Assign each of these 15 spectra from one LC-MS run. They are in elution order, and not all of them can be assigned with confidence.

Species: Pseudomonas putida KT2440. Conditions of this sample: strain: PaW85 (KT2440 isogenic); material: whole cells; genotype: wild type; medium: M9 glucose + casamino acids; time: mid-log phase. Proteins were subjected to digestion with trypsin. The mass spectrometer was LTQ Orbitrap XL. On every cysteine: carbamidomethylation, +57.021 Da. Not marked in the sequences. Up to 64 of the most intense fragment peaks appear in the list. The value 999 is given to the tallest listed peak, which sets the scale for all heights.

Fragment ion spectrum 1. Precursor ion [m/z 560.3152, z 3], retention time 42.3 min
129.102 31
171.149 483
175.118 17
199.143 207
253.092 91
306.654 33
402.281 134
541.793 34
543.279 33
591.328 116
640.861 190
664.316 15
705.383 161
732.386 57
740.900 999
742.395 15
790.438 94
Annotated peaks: 171.149 = a2; 175.118 = y1; 199.143 = b2; 253.092 = int HD; 402.281 = y3; 541.793 = y9(2+); 591.328 = y10(2+); 640.861 = y11(2+); 705.383 = y12(2+); 732.386 = y13-17(2+); 740.900 = y13(2+); 790.438 = y14(2+)
Putative IDs:
1. VVAEVVSQGRHDKVR - 99%
Mods: none
Formula: C71H123N25O22
Monoisotopic mass: 1677.9275 Da
Error: -2.2 ppm
Matched intensity: 95%
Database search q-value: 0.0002
Precursor neutral mass: 1677.924 Da
Residues whose order the peaks leave open: S7-D12, K13-V14

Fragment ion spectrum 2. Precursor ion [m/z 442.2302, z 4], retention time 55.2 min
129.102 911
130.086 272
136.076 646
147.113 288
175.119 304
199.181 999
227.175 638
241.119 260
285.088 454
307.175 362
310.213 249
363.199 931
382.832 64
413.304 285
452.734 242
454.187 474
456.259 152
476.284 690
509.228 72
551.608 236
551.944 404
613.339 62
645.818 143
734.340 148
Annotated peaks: 136.076 = imm. Y; 175.119 = y1; 307.175 = y5(2+); 363.199 = y3; 452.734 = y8(2+); 456.259 = b4; 476.284 = y4; 551.608 = y14(3+); 551.944 = y14(3+) iso1; 613.339 = y5; 645.818 = b11(2+); 734.340 = b6
Putative IDs:
1. IARDYDKGYAHISTR - 99%
Mods: none
Formula: C77H120N24O24
Monoisotopic mass: 1764.8907 Da
Error: +0.5 ppm
Matched intensity: 47%
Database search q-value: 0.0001
Precursor neutral mass: 1764.892 Da
Residues whose order the peaks leave open: A2-D4, Y5-D6, G8-A10, S13-T14

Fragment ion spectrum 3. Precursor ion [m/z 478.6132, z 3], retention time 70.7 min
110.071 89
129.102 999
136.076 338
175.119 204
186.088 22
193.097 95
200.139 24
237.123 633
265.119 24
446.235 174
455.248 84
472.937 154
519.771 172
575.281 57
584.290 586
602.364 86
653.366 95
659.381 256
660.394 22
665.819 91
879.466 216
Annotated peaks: 136.076 = imm. Y; 175.119 = y1; 200.139 = b2; 472.937 = prec-17(3+); 602.364 = y6; 653.366 = y13(2+); 659.381 = y7; 879.466 = y9
Putative IDs:
1. KANLKGYGGSGLLR - 90%
Mods: none
Formula: C63H108N20O18
Monoisotopic mass: 1432.8150 Da
Error: +1.9 ppm
Matched intensity: 31%
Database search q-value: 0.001
Precursor neutral mass: 1432.818 Da
Residues whose order the peaks leave open: N3-K5, G6-Y7, G9-L13

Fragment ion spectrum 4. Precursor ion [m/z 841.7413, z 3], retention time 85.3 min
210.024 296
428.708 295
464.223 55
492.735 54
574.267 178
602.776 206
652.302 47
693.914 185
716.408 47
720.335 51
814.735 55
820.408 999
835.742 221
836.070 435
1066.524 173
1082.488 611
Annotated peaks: 428.708 = b7(2+); 464.223 = b8(2+); 492.735 = b9(2+); 574.267 = b10(2+); 602.776 = b11(2+); 716.408 = y6; 820.408 = prec-64(3+); 835.742 = prec-18(3+); 836.070 = prec-17(3+)
Putative IDs:
1. QRGTEFHAGYGVGM[Oxidation]GKDHTLFAK - 90%
Mods: oxidation on M14
Formula: C111H167N33O33S
Monoisotopic mass: 2522.2125 Da
Error: -4.1 ppm
Matched intensity: 64%
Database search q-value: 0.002
Precursor neutral mass: 2522.202 Da
Residues whose order the peaks leave open: Q1-H7, V12-D17, H18-K23

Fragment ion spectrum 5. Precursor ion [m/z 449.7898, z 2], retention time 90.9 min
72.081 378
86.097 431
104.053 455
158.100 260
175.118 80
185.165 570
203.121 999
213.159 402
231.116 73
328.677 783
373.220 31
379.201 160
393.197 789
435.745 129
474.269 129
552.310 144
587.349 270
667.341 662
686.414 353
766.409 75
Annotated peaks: 72.081 = imm. V; 86.097 = imm. L/I; 175.118 = y1; 185.165 = a2; 213.159 = b2; 373.220 = y3; 474.269 = y4; 587.349 = y5; 686.414 = y6
Putative IDs:
1. VLVLTPTR - 99%
Mods: none
Formula: C41H75N11O11
Monoisotopic mass: 897.5648 Da
Error: +0.3 ppm
Matched intensity: 37%
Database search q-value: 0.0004
Precursor neutral mass: 897.565 Da
Residues whose order the peaks leave open: V1-L2, P6-T7

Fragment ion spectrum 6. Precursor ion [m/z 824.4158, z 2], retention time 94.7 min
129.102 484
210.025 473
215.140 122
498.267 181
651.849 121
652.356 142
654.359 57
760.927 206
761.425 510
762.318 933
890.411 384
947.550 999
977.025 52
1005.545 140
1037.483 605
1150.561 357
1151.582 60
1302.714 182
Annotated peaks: 498.267 = b6; 762.318 = y6; 890.411 = y7; 1037.483 = y8; 1150.561 = y9
Putative IDs:
1. AAGGQLLFKPCSENR - 90%
Mods: only the fixed ones
Formula: C70H114N22O22S
Monoisotopic mass: 1646.8199 Da
Error: -1.7 ppm
Matched intensity: 41%
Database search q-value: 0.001
Precursor neutral mass: 1646.817 Da
Residues whose order the peaks leave open: A1-L6, P10-R15

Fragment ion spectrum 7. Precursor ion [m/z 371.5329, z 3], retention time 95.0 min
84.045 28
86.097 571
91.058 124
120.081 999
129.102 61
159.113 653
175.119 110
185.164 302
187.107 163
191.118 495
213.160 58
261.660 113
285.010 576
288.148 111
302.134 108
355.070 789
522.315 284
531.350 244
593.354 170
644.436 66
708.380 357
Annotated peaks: 86.097 = imm. L/I; 120.081 = imm. F; 159.113 = int SV-28; 175.119 = y1; 187.107 = int SV; 191.118 = a2; 261.660 = y4(2+); 302.134 = int SVD; 522.315 = y4; 593.354 = y5; 708.380 = y6
Putative IDs:
1. AFSVDAPLHR - 90%
Mods: none
Formula: C50H77N15O14
Monoisotopic mass: 1111.5774 Da
Error: -0.5 ppm
Matched intensity: 63%
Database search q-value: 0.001
Precursor neutral mass: 1111.577 Da
Residues whose order the peaks leave open: A1-V4, P7-H9

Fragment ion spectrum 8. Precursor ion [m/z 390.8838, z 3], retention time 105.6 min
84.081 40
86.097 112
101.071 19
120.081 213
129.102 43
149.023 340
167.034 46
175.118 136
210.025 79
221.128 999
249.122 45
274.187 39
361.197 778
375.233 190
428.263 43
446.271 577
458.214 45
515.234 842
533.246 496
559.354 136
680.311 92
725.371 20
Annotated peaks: 86.097 = imm. L/I; 175.118 = y1; 274.187 = y2; 375.233 = y3; 428.263 = y4-18; 446.271 = y4; 458.214 = b3; 515.234 = b4; 559.354 = y5; 725.371 = b6
Putative IDs:
1. RWDGPLATVR - 99%
Mods: none
Formula: C52H83N17O14
Monoisotopic mass: 1169.6305 Da
Error: -0.8 ppm
Matched intensity: 40%
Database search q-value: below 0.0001
Precursor neutral mass: 1169.630 Da
Residues whose order the peaks leave open: R1-D3

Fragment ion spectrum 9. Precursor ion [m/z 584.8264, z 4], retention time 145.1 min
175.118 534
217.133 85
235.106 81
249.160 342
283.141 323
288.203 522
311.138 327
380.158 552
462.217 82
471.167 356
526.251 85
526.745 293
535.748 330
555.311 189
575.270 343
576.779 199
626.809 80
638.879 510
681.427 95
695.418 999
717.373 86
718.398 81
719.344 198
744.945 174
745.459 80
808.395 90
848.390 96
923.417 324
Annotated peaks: 175.118 = y1; 288.203 = y2; 638.879 = b11(2+); 695.418 = b12(2+); 719.344 = y6; 744.945 = b13(2+); 848.390 = y7
Putative IDs:
1. RVQQVLGREPLLVEGNEMIR - 90%
Mods: none
Formula: C100H174N32O30S
Monoisotopic mass: 2335.2794 Da
Error: -1.3 ppm
Matched intensity: 41%
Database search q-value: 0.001
Precursor neutral mass: 2335.276 Da
Residues whose order the peaks leave open: R1-L11, G15-M18

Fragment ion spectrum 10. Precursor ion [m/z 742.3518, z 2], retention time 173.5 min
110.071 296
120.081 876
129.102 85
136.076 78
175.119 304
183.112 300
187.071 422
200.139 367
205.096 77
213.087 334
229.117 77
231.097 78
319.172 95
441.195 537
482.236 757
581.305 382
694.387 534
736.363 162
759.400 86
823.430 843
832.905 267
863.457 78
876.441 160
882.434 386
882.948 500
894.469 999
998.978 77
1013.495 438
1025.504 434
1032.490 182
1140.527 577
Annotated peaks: 136.076 = imm. Y; 175.119 = y1; 213.087 = b2-18; 229.117 = int LD; 231.097 = b2; 319.172 = y3; 441.195 = b4-18; 482.236 = y4; 581.305 = y5; 694.387 = y6; 823.430 = y7; 894.469 = y8; 1025.504 = y9; 1140.527 = y10
Putative IDs:
1. ETLDMAELVYSGR - 90%
Mods: none
Formula: C63H102N16O23S
Monoisotopic mass: 1482.7024 Da
Error: -9.0 ppm
Matched intensity: 56%
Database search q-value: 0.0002
Precursor neutral mass: 1482.689 Da
Residues whose order the peaks leave open: E1-T2, S11-G12

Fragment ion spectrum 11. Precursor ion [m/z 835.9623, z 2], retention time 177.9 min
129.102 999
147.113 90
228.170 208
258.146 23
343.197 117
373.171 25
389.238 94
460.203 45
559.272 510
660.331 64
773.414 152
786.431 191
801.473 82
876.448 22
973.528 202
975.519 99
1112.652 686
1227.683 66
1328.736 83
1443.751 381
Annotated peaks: 129.102 = y1-18; 147.113 = y1; 228.170 = b2; 258.146 = y2-18; 343.197 = b3; 389.238 = y3; 460.203 = int KDTD; 559.272 = b5; 786.431 = y14(2+); 801.473 = y7; 1112.652 = y10; 1227.683 = y11; 1328.736 = y12; 1443.751 = y13
Putative IDs:
1. VKDTDPTILEAVLEK - 99%
Mods: none
Formula: C74H127N17O26
Monoisotopic mass: 1669.9138 Da
Error: -2.3 ppm
Matched intensity: 86%
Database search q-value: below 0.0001
Precursor neutral mass: 1669.910 Da
Residues whose order the peaks leave open: P6-I8, L9-V12, L13-E14

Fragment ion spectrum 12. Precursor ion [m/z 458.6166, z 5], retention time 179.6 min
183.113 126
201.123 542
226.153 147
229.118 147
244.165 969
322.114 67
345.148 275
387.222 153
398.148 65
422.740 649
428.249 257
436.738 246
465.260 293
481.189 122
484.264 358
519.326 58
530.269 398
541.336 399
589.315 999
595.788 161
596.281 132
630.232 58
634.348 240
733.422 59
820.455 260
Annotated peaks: 226.153 = y2-18; 244.165 = y2; 398.148 = b3; 481.189 = b4-18; 530.269 = y9(2+); 595.788 = y10(2+); 630.232 = b5
Putative IDs:
1. EHMTMLQDLMGQLHQDHPK - 90%
Mods: none
Formula: C96H153N29O30S3
Monoisotopic mass: 2288.0500 Da
Error: -1.5 ppm
Matched intensity: 27%
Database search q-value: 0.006
Precursor neutral mass: 2288.047 Da
Residues whose order the peaks leave open: E1-M3, T4-M5, L6-L9, G11-H17, P18-K19

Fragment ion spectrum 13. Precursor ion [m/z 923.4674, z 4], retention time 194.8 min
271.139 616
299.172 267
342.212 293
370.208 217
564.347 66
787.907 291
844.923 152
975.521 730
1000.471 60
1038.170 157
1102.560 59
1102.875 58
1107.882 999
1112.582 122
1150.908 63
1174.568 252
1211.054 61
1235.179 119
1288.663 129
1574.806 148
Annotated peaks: 271.139 = int AAGA; 299.172 = b4; 342.212 = a5; 370.208 = b5; 564.347 = y4; 787.907 = y13(2+); 844.923 = y14(2+); 975.521 = y8; 1107.882 = y28(3+); 1112.582 = y9; 1574.806 = y13
Putative IDs:
1. VAAGAPILAEQHIEQSCNINPAFFHPQADYLLR - 60%
Precursor neutral mass: 3689.840 Da

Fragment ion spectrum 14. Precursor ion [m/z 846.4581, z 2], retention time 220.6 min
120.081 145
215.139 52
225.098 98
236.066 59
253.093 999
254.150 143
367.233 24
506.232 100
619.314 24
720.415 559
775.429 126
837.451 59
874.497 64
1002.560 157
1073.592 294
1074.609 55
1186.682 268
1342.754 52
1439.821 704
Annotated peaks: 225.098 = a2; 253.093 = b2; 254.150 = int PGV; 367.233 = int PGVL; 506.232 = b5; 619.314 = b6; 720.415 = y14(2+); 775.429 = y7; 837.451 = prec-18(2+); 874.497 = y8; 1002.560 = y9; 1073.592 = y10; 1186.682 = y11; 1342.754 = y13; 1439.821 = y14
Putative IDs:
1. DHPGVLAQVASILSER - 90%
Mods: none
Formula: C73H122N22O24
Monoisotopic mass: 1690.9002 Da
Error: +0.8 ppm
Matched intensity: 92%
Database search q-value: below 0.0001
Precursor neutral mass: 1690.902 Da
Residues whose order the peaks leave open: D1-H2, G4-V5, A10-R16

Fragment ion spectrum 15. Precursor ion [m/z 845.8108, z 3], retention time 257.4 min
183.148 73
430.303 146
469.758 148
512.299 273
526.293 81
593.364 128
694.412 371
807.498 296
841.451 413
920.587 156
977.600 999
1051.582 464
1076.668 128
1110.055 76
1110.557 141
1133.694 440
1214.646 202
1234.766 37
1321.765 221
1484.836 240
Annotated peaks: 430.303 = y4; 469.758 = b9(2+); 526.293 = b10(2+); 593.364 = y5; 694.412 = y6; 807.498 = y7; 841.451 = b8; 920.587 = y8; 977.600 = y9; 1051.582 = b10; 1076.668 = y10; 1133.694 = y11; 1214.646 = b11; 1321.765 = y13; 1484.836 = y14
Putative IDs:
1. GLSDVVRNPIYSTGVGLLTYGLLK - 99%
Mods: none
Formula: C116H191N29O34
Monoisotopic mass: 2534.4108 Da
Error: -0.1 ppm
Matched intensity: 88%
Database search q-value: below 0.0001
Precursor neutral mass: 2534.411 Da
Residues whose order the peaks leave open: G1-N8, S12-T13, G21-K24